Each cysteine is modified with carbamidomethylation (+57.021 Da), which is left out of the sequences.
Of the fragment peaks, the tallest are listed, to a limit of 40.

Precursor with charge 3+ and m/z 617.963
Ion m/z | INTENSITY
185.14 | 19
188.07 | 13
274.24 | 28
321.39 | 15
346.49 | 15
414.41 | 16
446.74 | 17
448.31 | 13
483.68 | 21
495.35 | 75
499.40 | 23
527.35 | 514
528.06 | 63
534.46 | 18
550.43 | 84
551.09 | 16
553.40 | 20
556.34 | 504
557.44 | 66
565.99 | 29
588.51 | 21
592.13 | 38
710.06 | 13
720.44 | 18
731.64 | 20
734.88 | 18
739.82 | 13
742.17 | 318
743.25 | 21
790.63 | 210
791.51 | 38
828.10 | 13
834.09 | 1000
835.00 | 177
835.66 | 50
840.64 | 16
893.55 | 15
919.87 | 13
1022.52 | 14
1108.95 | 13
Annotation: {"834.09": "y15++", "527.35": "b5+", "499.40": "a5+"}
Candidate sequences:
1. GQLVENNSVTEFSGENK [0.90]
Modified residues: none
Theoretical neutral mass: 1850.8646 Da
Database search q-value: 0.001
Precursor neutral mass: 1850.867 Da
Residues the ladder does not order: G1-Q2, L3-E5, N6-K17

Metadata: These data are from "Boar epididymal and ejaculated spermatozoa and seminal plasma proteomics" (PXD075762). Species of origin: Sus scrofa domesticus. Sample details: strain: Pietrain; material: epididymal spermatozoa; health: mature fertile; fraction: gel band 14; extract: SDS extraction, SDS-PAGE in-gel tryptic digest. Protein digestion was performed with trypsin. Fragmentation by CID; spectra measured on LTQ Orbitrap Velos. Fragment masses are of low resolution, good to about 0.5 m/z.